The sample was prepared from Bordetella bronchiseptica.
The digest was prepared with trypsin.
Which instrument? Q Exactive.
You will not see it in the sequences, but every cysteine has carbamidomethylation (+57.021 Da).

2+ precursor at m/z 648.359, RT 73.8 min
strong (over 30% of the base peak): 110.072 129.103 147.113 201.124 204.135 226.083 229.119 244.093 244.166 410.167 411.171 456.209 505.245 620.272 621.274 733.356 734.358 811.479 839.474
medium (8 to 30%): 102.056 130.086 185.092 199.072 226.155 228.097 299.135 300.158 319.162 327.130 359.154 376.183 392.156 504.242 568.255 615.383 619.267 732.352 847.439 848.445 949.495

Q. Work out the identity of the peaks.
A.
mz,ion
129.103,y1-H2O
244.166,y2
229.119,b2
201.124,a2
110.072,immonium H
147.113,y1
300.158,b3
568.255,b5
130.086,y1-NH3
615.383,y6
226.155,y2-H2O

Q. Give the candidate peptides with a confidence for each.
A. DLAMHIAATKPK
Probability correct: 99%

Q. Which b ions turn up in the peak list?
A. b2, b3 and b5.

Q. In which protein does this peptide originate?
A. Elongation factor Ts (tsf, Q7WJ93), residues 176 to 187.